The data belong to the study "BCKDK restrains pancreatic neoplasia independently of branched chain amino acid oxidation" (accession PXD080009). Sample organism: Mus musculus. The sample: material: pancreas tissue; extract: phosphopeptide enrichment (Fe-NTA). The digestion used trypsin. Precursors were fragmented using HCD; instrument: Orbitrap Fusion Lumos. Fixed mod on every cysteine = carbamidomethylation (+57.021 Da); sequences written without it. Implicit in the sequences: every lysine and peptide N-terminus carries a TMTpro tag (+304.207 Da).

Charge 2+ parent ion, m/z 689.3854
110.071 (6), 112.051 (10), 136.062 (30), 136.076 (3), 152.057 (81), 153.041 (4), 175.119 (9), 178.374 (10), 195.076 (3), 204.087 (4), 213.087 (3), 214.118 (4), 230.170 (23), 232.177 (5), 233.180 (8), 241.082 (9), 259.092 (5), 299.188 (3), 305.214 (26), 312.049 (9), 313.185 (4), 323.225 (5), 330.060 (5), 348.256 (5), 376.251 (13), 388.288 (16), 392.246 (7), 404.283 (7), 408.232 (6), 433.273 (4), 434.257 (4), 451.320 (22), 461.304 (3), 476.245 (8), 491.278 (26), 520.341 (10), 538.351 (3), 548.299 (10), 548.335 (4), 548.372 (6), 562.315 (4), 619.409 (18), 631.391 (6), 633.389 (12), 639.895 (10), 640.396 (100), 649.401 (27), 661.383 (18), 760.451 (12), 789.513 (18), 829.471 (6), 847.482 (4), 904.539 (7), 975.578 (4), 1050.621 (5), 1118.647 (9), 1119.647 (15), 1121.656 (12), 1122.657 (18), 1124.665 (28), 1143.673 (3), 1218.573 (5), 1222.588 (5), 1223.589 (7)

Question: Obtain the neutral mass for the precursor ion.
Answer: The m/z less the proton mass (1.00728), all multiplied by 2, is 1376.756 Da.

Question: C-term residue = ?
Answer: Lysine (K)

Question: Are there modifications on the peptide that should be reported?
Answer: Yes, specifically phosphorylation on S6.

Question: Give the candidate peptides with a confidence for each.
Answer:
* ADGIVS[+79.9663]K | 99%

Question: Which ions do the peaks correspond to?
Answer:
- y1, 451.32
- b1, 376.25
- b2, 491.28
- b3, 548.30
- b4, 661.38
- b5, 760.45
- y2-H3PO4, 520.34
- y3-H3PO4, 619.41
- y5-H3PO4, 789.51
- y6-H3PO4, 904.54
- b6-H3PO4, 829.47
- a1, 348.26
- a4, 633.39
- precursor-H3PO4 2+, 640.40
- intact tag, 305.21